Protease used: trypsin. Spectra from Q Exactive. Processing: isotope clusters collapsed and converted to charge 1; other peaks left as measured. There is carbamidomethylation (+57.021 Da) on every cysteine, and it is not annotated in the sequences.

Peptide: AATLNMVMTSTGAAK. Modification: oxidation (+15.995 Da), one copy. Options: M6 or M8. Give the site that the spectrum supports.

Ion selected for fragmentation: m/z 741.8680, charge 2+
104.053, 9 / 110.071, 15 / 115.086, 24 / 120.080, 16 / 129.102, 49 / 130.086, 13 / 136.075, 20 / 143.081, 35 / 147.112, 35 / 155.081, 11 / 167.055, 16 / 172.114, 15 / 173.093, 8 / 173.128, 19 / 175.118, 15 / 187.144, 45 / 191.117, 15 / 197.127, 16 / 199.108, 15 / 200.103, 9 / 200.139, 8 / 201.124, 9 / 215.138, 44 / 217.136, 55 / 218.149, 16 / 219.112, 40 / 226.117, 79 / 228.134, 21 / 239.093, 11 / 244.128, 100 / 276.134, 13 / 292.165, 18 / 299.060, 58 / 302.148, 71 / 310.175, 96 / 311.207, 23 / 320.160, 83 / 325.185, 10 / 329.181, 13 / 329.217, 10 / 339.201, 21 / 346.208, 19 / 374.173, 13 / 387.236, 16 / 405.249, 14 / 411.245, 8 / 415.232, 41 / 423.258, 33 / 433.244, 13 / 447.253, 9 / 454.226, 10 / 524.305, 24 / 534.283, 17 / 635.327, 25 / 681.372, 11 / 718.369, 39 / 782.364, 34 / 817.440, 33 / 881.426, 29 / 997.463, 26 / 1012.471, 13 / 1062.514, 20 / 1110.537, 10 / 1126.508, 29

It sits on M8: AATLNMVM[Oxidation]TSTGAAK. With the modification on M8 there is a fit to y8 at 782.364 and y9 at 881.426; with it on M6 there is not.

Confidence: 0.99
Matched peaks:
244.128  b3
226.117  b3-H2O
129.102  y1-H2O
718.369  y8-CH4SO
143.081  b2
147.112  y1
782.364  y8
817.440  y9-CH4SO
881.426  y9
1126.508  y11
635.327  y7
115.086  a2
339.201  b4-H2O
1062.514  y11-CH4SO
346.208  y4
534.283  y6
218.149  y2
329.181  y4-NH3
1012.471  y10
130.086  y1-NH3
454.226  b5-NH3
447.253  y5
104.053  Imm-M
200.103  int. GAA
201.124  y2-NH3
200.139  y2-H2O